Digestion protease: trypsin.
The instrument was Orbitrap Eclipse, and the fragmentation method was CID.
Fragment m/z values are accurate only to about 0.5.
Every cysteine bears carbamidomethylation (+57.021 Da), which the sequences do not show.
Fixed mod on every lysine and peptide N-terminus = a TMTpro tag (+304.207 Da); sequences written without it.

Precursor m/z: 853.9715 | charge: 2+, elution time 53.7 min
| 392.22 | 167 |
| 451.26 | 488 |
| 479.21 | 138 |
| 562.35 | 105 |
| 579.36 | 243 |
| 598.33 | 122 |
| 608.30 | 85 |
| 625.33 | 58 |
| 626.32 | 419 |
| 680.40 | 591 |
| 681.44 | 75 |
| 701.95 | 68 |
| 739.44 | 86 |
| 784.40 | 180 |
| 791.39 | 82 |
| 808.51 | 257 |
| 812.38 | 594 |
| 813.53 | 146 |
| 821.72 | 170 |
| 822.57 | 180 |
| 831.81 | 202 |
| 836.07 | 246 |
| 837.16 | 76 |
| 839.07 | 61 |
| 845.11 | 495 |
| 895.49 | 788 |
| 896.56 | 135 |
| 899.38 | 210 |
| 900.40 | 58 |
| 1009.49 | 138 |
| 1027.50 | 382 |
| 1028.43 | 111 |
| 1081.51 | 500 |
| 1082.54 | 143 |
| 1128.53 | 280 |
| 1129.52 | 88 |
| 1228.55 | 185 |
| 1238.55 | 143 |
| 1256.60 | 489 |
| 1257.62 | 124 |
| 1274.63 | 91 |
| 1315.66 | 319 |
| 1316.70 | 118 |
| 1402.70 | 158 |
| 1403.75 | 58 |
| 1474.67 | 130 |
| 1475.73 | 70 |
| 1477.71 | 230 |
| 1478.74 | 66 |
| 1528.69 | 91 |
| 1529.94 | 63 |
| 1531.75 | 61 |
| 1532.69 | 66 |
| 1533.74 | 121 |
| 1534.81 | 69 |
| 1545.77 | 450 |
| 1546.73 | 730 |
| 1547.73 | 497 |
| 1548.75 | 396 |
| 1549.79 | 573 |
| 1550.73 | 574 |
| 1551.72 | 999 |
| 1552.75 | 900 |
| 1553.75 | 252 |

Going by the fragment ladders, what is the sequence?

The precursor sits at m/z 853.9715 with charge 2+, so the neutral mass is 1705.928 Da.

y ions in order from the C-terminus, measured from water plus a proton (19.018):
y2 579.36: +560.34 = a gap, perhaps K(+304.21) + Q
y3 680.40: +101.04 = T
y4 808.51: +128.11 = Q
y5 895.49: +86.98 = S
y6 1081.51: +186.02 = W
y7 1228.55: +147.04 = F
y8 1315.66: +87.11 = S
Mass difference, last y ion to MH+: 391.28 = S with the terminal +304.21

b ions, from the N-terminus, starting at a proton (1.007):
b1 392.22: +391.21 = S with the terminal +304.21
b2 479.21: +86.99 = S
b3 626.32: +147.11 = F
b4 812.38: +186.06 = W
b5 899.38: +87.00 = S
b6 1027.50: +128.12 = Q
b7 1128.53: +101.03 = T
b8 1256.60: +128.07 = Q
Between the last b ion and the whole peptide (MH+ - H2O): 432.33 = K(+304.21)

SSFWSQTQK is the matched peptide, and its calculated mass is 1705.928 Da.

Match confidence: very high
Identified fragments: 392.22 (b1), 451.26 (y1 or a2), 479.21 (b2), 562.35 (y2-17), 579.36 (y2), 598.33 (a3), 608.30 (b3-18), 626.32 (b3), 680.40 (y3), 681.44 (y3 13C), 784.40 (a4), 791.39 (y4-17), 808.51 (y4), 812.38 (b4), 813.53 (b4 13C), 845.11 (parent-18^2), 895.49 (y5), 896.56 (y5 13C), 899.38 (b5), 900.40 (b5 13C), 1009.49 (b6-18), 1027.50 (b6), 1028.43 (b6 13C), 1081.51 (y6), 1082.54 (y6 13C), 1128.53 (b7), 1129.52 (b7 13C), 1228.55 (y7), 1238.55 (b8-18), 1256.60 (b8), 1257.62 (b8 13C), 1315.66 (y8), 1316.70 (y8 13C)